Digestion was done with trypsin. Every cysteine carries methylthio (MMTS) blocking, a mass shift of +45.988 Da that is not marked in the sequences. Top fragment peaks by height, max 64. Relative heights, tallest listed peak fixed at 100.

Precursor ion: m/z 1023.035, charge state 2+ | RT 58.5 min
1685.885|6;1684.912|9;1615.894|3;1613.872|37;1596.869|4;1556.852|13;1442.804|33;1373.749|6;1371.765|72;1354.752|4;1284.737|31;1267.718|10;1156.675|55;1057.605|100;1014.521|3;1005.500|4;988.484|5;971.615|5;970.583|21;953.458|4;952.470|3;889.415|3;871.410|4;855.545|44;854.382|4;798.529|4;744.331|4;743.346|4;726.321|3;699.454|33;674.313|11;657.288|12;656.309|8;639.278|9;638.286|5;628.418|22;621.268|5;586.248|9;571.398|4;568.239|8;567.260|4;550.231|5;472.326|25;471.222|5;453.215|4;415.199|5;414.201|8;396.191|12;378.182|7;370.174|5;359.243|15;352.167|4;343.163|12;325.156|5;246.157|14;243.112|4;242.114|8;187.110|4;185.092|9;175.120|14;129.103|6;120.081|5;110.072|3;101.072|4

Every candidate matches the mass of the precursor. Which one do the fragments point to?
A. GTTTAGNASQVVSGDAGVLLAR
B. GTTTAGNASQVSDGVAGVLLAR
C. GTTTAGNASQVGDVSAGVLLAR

GTTTAGNASQVSDGVAGVLLAR, option B. Counting the matched b and y ions gives 18 for A, 21 for B and 18 for C.

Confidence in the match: firm
Annotated peaks:
101.07 → immonium Q
175.12 → y1
187.11 → internal VS
242.11 → b3-H2O
243.11 → internal AGN
246.16 → y2
343.16 → b4-H2O
359.24 → y3
414.20 → b5-H2O
471.22 → b6-H2O
472.33 → y4
571.40 → y5
586.25 → b7-NH3
628.42 → y6
656.31 → b8-H2O
657.29 → b8-NH3
674.31 → b8
699.45 → y7
743.35 → b9-H2O
744.33 → b9-NH3
798.53 → y8
855.55 → y9
889.42 → b10
970.58 → y10
988.48 → b11
1014.52 → precursor-NH3(2+)
1057.61 → y11
1156.68 → y12
1267.72 → y13-NH3
1284.74 → y13
1354.75 → y14-NH3
1371.77 → y14
1442.80 → y15
1556.85 → y16
1613.87 → y17
1684.91 → y18